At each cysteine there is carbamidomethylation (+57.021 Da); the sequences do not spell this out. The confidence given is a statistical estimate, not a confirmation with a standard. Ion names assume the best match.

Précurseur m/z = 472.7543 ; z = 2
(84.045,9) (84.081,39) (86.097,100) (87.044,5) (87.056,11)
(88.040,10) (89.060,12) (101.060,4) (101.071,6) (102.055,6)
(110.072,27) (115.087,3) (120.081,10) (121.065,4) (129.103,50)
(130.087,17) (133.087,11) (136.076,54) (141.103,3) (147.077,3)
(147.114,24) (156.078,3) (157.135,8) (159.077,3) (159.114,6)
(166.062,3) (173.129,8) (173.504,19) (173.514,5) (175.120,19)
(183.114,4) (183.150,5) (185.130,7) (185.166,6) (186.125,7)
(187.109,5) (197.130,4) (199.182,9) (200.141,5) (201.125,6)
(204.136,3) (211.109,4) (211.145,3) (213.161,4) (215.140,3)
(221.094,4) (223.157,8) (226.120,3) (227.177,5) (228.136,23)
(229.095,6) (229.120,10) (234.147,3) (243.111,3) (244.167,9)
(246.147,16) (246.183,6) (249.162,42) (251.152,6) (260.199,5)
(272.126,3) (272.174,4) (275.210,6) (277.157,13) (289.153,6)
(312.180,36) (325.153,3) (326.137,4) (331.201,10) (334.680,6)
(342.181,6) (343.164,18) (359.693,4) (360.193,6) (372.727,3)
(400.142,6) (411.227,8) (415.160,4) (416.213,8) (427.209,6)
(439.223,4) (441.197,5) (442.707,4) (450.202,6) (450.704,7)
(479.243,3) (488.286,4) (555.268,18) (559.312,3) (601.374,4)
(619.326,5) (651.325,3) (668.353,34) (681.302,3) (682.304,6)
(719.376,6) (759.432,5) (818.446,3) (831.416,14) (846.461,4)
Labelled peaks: 84.045 [Imm-Q-NH3] | 86.097 [Imm-L/I] | 88.040 [Imm-D] | 101.071 [Imm-Q] | 110.072 [Imm-H] | 136.076 [Imm-Y] | 175.120 [y1] | 249.162 [a2] | 277.157 [b2] | 312.180 [y2] | 334.680 [y5++] | 416.213 [y6++] | 427.209 [y3] | 555.268 [y4] | 651.325 [y5-NH3] | 668.353 [y5] | 831.416 [y6]
Leading candidate: LYLQDHR
Est. probability: 99%
Molecular formula: C42H65N13O12 | Calculated monoisotopic mass: 943.4876 Da | Mass error: +6.9 ppm | Intensity explained: 40% | Backbone bonds with an ion: 6 of 6 | Source protein: ARS-binding factor 2, mitochondrial (ABF2, Q02486) | Observed mass: 943.494 Da | Termini: one end was not made by the enzyme

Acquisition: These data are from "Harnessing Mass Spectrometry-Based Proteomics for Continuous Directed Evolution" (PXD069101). The analysed material came from Saccharomyces cerevisiae. Experimental condition: method: nano C18 LC, Orbitrap Fusion DDA, label-free. The protease here was trypsin. Acquired with HCD fragmentation.